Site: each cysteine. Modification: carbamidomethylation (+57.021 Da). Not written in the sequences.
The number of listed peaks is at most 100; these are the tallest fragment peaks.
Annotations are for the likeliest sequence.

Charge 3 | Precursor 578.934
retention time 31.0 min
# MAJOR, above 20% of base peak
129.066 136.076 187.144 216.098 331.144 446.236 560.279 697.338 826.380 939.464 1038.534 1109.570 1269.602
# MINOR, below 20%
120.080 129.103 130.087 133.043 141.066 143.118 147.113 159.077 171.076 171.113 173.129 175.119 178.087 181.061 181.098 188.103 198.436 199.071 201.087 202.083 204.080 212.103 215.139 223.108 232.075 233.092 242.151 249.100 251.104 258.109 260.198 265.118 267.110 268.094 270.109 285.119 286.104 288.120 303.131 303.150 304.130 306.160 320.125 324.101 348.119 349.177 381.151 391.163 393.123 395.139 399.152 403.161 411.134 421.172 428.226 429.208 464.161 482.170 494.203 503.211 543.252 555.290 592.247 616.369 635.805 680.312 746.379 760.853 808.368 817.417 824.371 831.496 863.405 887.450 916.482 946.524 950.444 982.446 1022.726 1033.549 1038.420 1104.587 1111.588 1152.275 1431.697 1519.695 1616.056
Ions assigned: 175.119 is y1 +R, 446.236 is y4 +PSS, 560.279 is y5 +N, 697.338 is y6 +H, 826.380 is y7 +E, 939.464 is y8 +I, 1038.534 is y9 +V, 1109.570 is y10 +A, 555.290 is y10++, 1269.602 is y11 +C, 1519.695 is y13 +SY, 216.098 is b2 +TN, 303.131 is b3 +S, 428.226 is y4-H2O, 429.208 is y4-NH3, 543.252 is y5-NH3, 680.312 is y6-NH3, 808.368 is y7-H2O, 199.071 is b2-NH3, 285.119 is b3-H2O, 286.104 is b3-NH3, 188.103 is a2, 143.118 is AV-CO internal, 171.113 is AV internal, 202.083 is NS internal, 204.080 is CA-CO internal, 212.103 is NP internal, 223.108 is SY-CO internal, 232.075 is CA internal, 233.092 is SY-H2O internal, 249.100 is EH-H2O internal, 251.104 is SY internal, 267.110 is EH internal, 324.101 is YC internal, 331.144 is CAV internal, 381.151 is EHN internal, 393.123 is SYC-H2O internal, 395.139 is YCA internal, 411.134 is SYC internal, 482.170 is SYCA internal, 133.043 is immonium C(cam), 136.076 is immonium Y
Peptide: TNSYCAVIEHNPSSR
Probability: 0.99
PTMs: only the fixed ones; Elemental formula: C71H111N23O26S; Explained intensity: 68%; Neutral mass: 1733.780 Da
Likely co-fragmented peptide: TLESAEASDSKVQELK (3+), giving 147.113 is y1, 215.139 is b2, 260.198 is y2, 616.369 is y5, 831.496 is y7, 946.524 is y8, 1033.549 is y9, 1104.587 is y10

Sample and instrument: The sample was taken from Schistosoma mansoni. The sample: material: esophageal fragment; time: adult, 45 days after mouse infection. The enzyme used for digestion was trypsin.